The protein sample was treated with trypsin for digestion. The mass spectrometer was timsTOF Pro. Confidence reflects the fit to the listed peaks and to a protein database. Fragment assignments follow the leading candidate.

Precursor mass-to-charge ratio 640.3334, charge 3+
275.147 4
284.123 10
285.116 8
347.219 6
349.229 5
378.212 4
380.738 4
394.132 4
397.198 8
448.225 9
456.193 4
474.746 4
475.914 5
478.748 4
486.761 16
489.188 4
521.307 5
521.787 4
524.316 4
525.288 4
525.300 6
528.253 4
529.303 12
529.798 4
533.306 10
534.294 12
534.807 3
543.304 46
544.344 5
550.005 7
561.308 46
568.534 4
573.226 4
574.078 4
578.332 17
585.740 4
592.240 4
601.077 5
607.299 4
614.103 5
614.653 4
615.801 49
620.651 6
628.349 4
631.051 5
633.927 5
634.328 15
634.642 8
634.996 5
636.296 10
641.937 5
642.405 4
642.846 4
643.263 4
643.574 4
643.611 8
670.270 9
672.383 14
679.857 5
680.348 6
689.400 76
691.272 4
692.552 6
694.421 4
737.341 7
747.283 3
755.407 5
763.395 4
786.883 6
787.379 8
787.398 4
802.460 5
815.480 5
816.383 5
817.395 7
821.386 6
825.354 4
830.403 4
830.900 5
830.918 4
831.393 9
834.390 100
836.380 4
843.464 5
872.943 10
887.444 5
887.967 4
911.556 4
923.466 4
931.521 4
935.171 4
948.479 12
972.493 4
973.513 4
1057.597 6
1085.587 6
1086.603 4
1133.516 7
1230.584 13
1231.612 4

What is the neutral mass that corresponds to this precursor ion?
It comes to 1917.978 Da, via (m/z − 1.00728) × 3.

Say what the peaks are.
347.219 -> y(3) +SLK, 636.296 -> y(5) +C(+57.02)E, 737.341 -> y(6) +T, 834.390 -> y(7) +P, 1230.584 -> y(11), 615.801 -> y(11)^2, 448.225 -> b(4), 561.308 -> b(5) +L, 689.400 -> b(6) +K, 843.464 -> b(8) +PG, 486.761 -> b(9)^2 +E, 1085.587 -> b(10) +L, 543.304 -> b(10)^2, 786.883 -> b(14)^2, 830.403 -> b(15)^2 +S, 816.383 -> y(7)-H2O, 872.943 -> y(16)-H2O^2, 672.383 -> b(6)-NH3, 534.294 -> b(10)-H2O^2, 821.386 -> b(15)-H2O^2, 815.480 -> a(8), 1057.597 -> a(10), 634.328 -> precursor-H2O^3, 284.123 -> PGE internal, 787.379 -> b(14)^2 13C, 830.900 -> b(15)^2 13C

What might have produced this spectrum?
RYAGLKPGELPTC(+57.02)ESLK
ID confidence: 0.99
Next best: none

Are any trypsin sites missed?
1 (after R1).

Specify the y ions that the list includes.
y3, y5, y6, y7 and y11.